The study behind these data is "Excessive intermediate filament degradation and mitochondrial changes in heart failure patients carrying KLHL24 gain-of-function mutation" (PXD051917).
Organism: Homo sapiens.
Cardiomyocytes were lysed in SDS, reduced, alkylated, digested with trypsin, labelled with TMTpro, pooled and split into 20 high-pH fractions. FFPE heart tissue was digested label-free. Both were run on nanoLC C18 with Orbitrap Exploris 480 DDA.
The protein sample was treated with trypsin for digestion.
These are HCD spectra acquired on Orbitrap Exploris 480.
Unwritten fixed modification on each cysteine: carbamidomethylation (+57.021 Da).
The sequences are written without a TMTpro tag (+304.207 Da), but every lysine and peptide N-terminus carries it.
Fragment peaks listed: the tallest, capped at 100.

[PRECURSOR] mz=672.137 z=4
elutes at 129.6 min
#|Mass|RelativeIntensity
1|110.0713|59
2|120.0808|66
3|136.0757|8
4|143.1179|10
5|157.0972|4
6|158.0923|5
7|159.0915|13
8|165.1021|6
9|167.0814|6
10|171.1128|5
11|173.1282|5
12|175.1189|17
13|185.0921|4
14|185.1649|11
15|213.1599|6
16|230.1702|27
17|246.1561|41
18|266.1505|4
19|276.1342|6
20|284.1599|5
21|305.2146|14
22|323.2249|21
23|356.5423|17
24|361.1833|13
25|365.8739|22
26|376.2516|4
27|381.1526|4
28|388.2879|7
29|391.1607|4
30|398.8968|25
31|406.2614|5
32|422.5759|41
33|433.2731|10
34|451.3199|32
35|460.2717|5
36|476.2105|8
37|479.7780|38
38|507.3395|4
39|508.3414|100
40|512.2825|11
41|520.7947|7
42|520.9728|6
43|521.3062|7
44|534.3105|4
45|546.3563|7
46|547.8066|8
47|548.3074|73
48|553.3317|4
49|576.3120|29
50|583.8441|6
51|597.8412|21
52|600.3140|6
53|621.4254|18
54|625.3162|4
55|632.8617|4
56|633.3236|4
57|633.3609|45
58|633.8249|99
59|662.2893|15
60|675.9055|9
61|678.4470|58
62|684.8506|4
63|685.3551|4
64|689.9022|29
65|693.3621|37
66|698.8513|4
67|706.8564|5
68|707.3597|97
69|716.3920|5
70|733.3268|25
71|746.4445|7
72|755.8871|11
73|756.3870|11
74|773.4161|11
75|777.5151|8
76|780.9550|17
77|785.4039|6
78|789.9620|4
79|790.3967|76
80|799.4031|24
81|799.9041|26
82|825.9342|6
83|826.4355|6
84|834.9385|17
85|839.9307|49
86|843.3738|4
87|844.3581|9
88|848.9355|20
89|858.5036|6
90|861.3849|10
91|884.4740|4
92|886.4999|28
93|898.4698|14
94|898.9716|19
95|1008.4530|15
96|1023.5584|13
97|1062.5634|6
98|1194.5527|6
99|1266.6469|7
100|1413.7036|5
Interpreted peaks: 110.0713: Imm-H, 120.0808: Imm-F, 136.0757: Imm-Y, 143.1179: int(GL-CO), 157.0972: int(VG), 167.0814: int(PS-H2O), 171.1128: int(GL), 185.0921: int(PS), 185.1649: int(VL-CO), 213.1599: int(VL), 266.1505: int(PSV-H2O), 284.1599: int(PSV), 305.2146: tag ion, 381.1526: int(HQD), 391.1607: int(QDF), 406.2614: b1, 451.3199: y1, 508.3414: y2, 512.2825: b6++, 553.3317: b2, 576.3120: b7++, 621.4254: y3, 625.3162: b8-NH3++, 633.8249: b8++, 678.4470: y4, 698.8513: b9-NH3++, 707.3597: b9++, 716.3920: b3, 755.8871: b10++, 756.3870: b10++ iso1, 773.4161: b4, 777.5151: y5, 790.3967: b11-H2O++, 799.4031: b11++, 799.9041: b11++ iso1, 839.9307: b12-H2O++, 848.9355: b12++, 858.5036: a5, 886.4999: b5, 898.4698: b13++, 898.9716: b13++ iso1, 1023.5584: b6, 1266.6469: b8, 1413.7036: b9
Peptide: TFYGLHQDFPSVVLVGLGK (prob. 99%)
PTMs: only the fixed ones | Calculated mass: 2684.5187 Da | Intensity explained: 57% | Cleavages seen: 18 of 18 | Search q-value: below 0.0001 | From protein: Cytosol aminopeptidase (LAP3, P28838) | Protein positions: 85-103